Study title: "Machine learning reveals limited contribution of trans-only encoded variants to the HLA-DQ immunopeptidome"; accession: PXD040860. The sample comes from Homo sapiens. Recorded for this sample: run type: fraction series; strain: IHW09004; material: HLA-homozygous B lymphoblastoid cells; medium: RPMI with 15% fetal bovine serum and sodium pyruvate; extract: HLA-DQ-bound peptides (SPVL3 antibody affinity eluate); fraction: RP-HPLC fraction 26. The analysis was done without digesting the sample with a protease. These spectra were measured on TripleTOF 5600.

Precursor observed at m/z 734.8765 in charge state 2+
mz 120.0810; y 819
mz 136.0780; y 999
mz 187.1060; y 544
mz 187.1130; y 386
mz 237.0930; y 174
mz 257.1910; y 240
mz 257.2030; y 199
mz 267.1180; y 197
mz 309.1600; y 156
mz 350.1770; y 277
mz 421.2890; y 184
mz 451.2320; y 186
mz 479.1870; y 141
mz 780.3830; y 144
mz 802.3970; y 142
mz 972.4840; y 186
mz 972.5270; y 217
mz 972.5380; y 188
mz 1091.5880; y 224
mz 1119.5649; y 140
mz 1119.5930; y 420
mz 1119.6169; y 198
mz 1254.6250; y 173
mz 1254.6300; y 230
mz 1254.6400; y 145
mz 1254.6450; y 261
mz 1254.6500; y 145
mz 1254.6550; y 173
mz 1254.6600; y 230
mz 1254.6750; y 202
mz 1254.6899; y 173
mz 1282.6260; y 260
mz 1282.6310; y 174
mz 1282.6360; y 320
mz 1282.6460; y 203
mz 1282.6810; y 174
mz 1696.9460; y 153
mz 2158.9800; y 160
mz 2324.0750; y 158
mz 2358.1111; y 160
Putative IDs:
  ATLRCWALGFYPA | 90%
Modified residues: none
Chemical formula: C70H101N17O16S
Monoisotopic mass: 1467.7333 Da
Mass error: +3.5 ppm
Matched intensity: 39%
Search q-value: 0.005
Neutral mass: 1467.738 Da
Order not fixed by the main ion series: A1-A7, L8-G9, P12-A13
Explained peaks: imm(F) = 120.0810 | imm(Y) = 136.0780 | y2 = 187.1060 | y3 = 350.1770 | b7 = 802.3970 | b9 = 972.5270 | a10 = 1091.5880 | b10 = 1119.5649 | a11 = 1254.6400 | b11 = 1282.6360